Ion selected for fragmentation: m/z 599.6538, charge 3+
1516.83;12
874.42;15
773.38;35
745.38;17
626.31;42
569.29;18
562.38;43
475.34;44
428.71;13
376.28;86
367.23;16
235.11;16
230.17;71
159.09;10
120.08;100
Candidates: {"(tmt)-HSDGFTVDFSVK(tmt)": "99%"}
Modified residues: a TMT 6/10/11-plex tag on the N-terminus and a TMT 6/10/11-plex tag on K12
Elemental formula: C76[13C]8H127N17[15N]2O24
Calculated mass: 1795.9510 Da
Mass error: -6.4 ppm
Matched intensity: 96%
Bond coverage: 8 of 11
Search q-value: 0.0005
Neutral mass: 1795.940 Da
Specificity: one end was not made by the enzyme
Fragment matches: 120.08 is imm. F; 230.17 is intact tag; 235.11 is FS internal; 367.23 is b1; 376.28 is y1; 428.71 is b6-H2O^2; 475.34 is y2; 562.38 is y3; 569.29 is b3; 626.31 is b4; 745.38 is a5; 773.38 is b5; 874.42 is b6

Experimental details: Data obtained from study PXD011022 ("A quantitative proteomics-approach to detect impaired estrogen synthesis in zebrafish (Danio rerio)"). Derived from Danio rerio. Digestion protease: trypsin. Instrument = Q Exactive.